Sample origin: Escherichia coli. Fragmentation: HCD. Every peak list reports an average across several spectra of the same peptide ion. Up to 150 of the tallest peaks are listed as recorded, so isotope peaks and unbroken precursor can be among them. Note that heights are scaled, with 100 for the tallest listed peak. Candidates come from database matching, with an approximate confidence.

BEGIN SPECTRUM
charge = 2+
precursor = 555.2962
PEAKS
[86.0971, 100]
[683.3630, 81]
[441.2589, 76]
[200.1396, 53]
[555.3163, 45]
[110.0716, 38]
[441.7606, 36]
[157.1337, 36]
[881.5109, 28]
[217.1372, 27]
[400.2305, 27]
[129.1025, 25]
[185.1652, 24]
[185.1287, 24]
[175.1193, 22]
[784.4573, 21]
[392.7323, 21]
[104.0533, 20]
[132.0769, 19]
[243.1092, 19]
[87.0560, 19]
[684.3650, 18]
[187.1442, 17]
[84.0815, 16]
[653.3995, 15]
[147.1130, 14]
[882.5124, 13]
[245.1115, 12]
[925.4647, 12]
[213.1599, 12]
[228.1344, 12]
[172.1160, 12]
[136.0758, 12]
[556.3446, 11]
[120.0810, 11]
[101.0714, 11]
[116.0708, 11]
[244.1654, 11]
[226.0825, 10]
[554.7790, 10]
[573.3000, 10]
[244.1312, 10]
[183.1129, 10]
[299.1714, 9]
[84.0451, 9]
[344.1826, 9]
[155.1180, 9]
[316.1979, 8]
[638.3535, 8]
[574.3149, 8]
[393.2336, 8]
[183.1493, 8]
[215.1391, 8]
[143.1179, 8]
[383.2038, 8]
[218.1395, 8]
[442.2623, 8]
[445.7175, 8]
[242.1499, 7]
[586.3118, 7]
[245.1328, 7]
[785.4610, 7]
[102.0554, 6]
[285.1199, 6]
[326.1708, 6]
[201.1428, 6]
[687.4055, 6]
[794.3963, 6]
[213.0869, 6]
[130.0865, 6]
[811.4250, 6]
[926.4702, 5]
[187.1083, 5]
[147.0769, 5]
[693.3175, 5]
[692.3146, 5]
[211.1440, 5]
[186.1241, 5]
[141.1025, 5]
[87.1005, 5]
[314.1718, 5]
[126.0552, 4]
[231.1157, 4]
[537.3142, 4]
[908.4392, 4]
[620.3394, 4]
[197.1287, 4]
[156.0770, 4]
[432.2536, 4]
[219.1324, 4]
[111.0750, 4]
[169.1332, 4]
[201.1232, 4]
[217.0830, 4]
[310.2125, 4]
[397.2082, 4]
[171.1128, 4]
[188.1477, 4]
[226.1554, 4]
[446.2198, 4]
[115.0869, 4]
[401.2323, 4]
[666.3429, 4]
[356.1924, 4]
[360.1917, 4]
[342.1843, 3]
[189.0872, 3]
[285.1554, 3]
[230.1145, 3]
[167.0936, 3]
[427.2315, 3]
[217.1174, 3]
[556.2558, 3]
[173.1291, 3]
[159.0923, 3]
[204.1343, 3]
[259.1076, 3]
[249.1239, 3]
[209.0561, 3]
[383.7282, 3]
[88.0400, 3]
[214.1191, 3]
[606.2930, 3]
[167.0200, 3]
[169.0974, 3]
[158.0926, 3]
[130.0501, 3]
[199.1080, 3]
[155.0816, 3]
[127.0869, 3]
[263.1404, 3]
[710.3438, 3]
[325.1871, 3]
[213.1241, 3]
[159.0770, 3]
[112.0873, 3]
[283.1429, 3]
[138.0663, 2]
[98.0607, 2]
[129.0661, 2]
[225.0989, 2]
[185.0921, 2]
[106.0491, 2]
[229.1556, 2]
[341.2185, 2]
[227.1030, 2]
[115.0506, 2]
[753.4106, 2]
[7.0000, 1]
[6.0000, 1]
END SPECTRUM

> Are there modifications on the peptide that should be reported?
No, there is none to report.

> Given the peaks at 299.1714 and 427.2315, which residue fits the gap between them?
The step is 128.0601; glutamine (Q) has residue mass 128.0586 and matches it.

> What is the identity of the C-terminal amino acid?
Arginine, R.

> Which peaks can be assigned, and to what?
y1 +R = 175.1193, y3 +PQ = 400.2305, y4 +W = 586.3118, y5 +P = 683.3630, y5^2 = 342.1843, y6 +Q = 811.4250, y7 +N = 925.4647, b2 +AL = 185.1287, b3 +N = 299.1714, b4 +Q = 427.2315, y1-NH3 = 158.0926, y3-NH3 = 383.2038, y5-NH3 = 666.3429, y6-NH3 = 794.3963, y7-NH3 = 908.4392, a2 = 157.1337, internal LNQ = 356.1924, Imm-Q-NH3 = 84.0451, Imm-L/I = 86.0971, Imm-N = 87.0560, Imm-Q = 101.0714, Imm-R-NH3 = 112.0873, Imm-W = 159.0923, Imm-L/I M+1 = 87.1005, y3 M+1 = 401.2323, y5 M+1 = 684.3650, y7 M+1 = 926.4702

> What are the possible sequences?
ALNQPWPQR (99%)

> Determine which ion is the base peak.
The m/z 86.0971 peak is Imm-L/I, meaning the immonium ion of leucine or isoleucine.